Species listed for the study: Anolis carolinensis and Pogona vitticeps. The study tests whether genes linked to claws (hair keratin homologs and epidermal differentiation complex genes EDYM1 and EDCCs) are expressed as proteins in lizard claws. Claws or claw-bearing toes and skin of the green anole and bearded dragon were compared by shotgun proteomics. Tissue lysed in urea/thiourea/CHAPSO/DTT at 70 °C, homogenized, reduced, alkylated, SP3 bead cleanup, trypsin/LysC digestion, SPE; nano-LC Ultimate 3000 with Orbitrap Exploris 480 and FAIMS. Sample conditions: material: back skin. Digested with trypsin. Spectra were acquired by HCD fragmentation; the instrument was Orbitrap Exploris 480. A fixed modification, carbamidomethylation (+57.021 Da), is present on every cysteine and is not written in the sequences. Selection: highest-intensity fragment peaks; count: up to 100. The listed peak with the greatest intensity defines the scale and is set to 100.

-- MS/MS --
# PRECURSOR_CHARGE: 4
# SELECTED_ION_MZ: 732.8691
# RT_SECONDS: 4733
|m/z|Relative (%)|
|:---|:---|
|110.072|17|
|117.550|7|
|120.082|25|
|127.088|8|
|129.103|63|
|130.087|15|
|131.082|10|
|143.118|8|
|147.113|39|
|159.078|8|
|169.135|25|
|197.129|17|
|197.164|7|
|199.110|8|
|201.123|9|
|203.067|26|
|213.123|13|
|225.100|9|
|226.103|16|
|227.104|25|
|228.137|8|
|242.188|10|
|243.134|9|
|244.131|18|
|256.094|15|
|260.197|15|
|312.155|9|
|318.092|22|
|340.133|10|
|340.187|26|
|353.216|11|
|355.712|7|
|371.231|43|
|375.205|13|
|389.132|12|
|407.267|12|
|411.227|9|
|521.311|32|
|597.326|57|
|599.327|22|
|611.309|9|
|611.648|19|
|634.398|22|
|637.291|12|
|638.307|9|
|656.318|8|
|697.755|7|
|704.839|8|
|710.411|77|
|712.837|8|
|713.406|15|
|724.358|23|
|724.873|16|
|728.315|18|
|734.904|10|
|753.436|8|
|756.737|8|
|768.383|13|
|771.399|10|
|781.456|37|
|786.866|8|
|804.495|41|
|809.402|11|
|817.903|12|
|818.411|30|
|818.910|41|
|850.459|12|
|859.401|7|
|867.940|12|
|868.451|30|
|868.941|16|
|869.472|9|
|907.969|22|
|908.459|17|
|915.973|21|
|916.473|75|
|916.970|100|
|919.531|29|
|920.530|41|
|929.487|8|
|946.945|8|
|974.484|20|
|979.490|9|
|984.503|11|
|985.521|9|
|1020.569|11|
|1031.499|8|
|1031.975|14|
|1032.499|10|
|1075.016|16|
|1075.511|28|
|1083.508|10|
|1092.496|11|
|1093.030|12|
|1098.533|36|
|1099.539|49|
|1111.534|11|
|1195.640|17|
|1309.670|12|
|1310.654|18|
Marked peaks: 147.11 = y1 +K; 260.20 = y2 +I; 407.27 = y3 +F; 521.31 = y4 +N; 634.40 = y5 +I; 804.50 = y7 +GL; 919.53 = y8 +N(+0.98); 1020.57 = y9 +T; 1309.67 = y12 +DSS; 817.90 = y15++ +TSH; 915.97 = y17++ +PV; 242.19 = b2 +KI; 371.23 = b3 +E; 597.33 = b5 +PE; 710.41 = b6 +L; 355.71 = b6++; 781.46 = b7 +A; 1098.53 = b10 +SDD; 129.10 = y1-H2O; 130.09 = y1-NH3; 809.40 = y15-NH3++; 353.22 = b3-H2O; 850.46 = b8-H2O; 859.40 = b16-NH3++; 312.16 = DPV internal; 318.09 = SDD internal; 340.19 = IEP internal; 375.21 = INF internal; 389.13 = ASDD internal; 411.23 = PELA internal; 110.07 = imm. H; 120.08 = imm. F; 1099.54 = b10 isotope
Peptide: KIEPELASDDPVTSHDSSTN(+0.98)GLINFIK (prob. 0.99)
Modified residues: deamidation on N20 | Mass error: +2.5 ppm | Bonds covered: 16 of 26 | Organism: Pogona vitticeps | Measured neutral mass: 2927.447 Da | Residues the ladder does not order: K1-I2, P4-E5, S8-D10, P11-V12, T13-H15, D16-S18, G21-L22